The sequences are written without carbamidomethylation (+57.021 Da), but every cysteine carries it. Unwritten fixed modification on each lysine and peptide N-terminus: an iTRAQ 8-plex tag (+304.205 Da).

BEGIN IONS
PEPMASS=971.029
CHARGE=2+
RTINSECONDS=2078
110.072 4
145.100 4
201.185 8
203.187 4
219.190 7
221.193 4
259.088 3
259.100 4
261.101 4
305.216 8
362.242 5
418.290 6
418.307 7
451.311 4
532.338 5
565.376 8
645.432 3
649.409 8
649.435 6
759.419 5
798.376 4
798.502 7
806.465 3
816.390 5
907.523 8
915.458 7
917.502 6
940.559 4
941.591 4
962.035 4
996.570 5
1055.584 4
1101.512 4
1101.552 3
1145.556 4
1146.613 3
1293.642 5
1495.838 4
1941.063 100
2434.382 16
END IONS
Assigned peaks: y3 649.409; y5-H2O 907.523; y6 996.570; b4 759.419; y1 451.311; b7 1145.556; p-H2O++ 962.035
Matches: {"GPWNWAEFPTK": 0.90}
Calculated monoisotopic mass: 1940.0406 Da
Matched intensity: 12%
Bond coverage: 5 of 10
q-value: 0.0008
Neutral mass: 1940.043 Da
Residues whose order the peaks leave open: G1-N4, A6-E7, P9-T10

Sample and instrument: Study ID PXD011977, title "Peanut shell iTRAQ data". The sample comes from Arachis hypogaea. Conditions of this sample: run type: fraction series; material: shell; extract: high-pH reversed-phase peptide fraction; itraq channels: mixed treatment conditions. The sample was digested using trypsin. The experiment used TripleTOF 5600 as its mass spectrometer.